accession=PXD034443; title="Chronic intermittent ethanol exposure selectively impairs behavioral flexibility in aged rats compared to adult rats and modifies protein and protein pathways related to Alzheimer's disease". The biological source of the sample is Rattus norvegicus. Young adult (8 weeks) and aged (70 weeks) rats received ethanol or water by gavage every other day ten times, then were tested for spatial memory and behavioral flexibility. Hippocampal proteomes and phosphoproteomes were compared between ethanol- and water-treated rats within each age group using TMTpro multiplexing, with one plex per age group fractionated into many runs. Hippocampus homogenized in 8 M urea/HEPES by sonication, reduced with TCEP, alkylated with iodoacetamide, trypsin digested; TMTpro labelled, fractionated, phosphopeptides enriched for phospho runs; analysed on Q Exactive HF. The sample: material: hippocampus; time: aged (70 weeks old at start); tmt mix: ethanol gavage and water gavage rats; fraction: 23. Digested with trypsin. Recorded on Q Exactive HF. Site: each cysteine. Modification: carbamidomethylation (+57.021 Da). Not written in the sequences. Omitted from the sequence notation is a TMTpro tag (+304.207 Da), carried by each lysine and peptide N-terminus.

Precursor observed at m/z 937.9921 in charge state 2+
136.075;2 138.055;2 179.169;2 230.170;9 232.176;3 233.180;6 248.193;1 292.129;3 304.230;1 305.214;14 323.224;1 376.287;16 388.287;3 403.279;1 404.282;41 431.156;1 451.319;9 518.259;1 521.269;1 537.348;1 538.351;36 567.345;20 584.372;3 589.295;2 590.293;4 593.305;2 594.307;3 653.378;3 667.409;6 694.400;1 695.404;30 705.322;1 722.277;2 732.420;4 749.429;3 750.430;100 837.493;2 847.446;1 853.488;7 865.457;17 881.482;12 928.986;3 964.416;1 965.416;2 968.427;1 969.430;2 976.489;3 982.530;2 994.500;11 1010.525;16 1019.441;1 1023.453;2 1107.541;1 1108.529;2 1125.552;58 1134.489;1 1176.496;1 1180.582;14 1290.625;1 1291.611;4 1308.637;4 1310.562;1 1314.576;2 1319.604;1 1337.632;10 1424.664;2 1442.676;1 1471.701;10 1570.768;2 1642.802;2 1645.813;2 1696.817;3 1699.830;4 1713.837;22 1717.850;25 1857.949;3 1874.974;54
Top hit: VYQWEDPDSK (0.99)
Mods: only the fixed ones
Formula: C73[13C]14H129N15[15N]4O26
Precursor mass error: -0.6 ppm
Matched intensity: 79%
Bond coverage: 9 of 9
Protein: Fatty acid synthase (Fasn, P12785)
Taxon: Rattus norvegicus
Stretches of unproven order: none
Fragment assignments: immonium Y at 136.075, int YQ at 292.129, intact tag at 305.214, a1 at 376.287, b1 at 404.282, int WED at 431.156, y1 at 451.319, y2 at 538.351, b2 at 567.345, y3 at 653.378, a3 at 667.409, b3 at 695.404, y4-H2O at 732.420, y4 at 750.430, y5-H2O at 847.446, a4 at 853.488, y5 at 865.457, b4 at 881.482, p-H2O 2+ at 928.986, y6-H2O at 976.489, a5 at 982.530, y6 at 994.500, b5 at 1010.525, b6-H2O at 1107.541, b6-NH3 at 1108.529, b6 at 1125.552, y7 at 1180.582, y8-H2O at 1290.625, y8-NH3 at 1291.611, y8 at 1308.637, b8 at 1337.632, b9 at 1424.664, y9 at 1471.701, p at 1874.974